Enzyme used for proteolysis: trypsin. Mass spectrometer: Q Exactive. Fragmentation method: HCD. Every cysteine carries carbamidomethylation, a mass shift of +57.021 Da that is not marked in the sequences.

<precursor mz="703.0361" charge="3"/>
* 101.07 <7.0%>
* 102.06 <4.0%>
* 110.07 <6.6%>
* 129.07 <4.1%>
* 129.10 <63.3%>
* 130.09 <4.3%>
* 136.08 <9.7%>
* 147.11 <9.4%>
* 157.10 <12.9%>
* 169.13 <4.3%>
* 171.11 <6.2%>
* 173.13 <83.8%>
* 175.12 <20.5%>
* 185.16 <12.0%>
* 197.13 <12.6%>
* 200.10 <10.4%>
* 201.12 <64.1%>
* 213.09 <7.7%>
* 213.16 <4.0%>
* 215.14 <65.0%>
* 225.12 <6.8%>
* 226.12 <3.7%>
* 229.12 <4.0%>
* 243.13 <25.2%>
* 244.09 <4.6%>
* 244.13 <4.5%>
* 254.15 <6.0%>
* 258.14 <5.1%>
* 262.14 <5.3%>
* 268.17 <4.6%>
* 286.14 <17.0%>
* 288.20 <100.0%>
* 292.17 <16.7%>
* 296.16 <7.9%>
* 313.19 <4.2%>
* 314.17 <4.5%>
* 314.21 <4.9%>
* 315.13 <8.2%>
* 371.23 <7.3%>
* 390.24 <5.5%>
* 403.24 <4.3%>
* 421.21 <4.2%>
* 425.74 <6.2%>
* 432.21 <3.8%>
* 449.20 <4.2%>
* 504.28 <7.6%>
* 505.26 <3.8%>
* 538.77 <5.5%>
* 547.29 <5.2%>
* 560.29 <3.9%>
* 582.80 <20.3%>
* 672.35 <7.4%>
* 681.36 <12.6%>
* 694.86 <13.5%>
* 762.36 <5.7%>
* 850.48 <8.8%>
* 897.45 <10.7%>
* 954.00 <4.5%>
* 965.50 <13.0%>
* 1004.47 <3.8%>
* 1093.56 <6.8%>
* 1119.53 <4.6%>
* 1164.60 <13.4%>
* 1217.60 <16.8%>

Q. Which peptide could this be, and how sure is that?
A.
1. SLIGVEYKPVSATGAEDKDK (99%)

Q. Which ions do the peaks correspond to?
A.
102.06,imm E
129.10,y1-H2O
130.09,y1-NH3
136.08,imm Y
147.11,y1
173.13,a2
201.12,b2
244.13,y2-H2O
258.14,int VSA
262.14,y2
286.14,int GVE
314.21,b3
371.23,b4
390.24,y3
421.21,int EYK
432.21,y8^2
449.20,int GVEY
505.26,y4
762.36,y7
897.45,y17^2
954.00,y18^2
1217.60,y12

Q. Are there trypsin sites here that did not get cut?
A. 1 missed: after K18.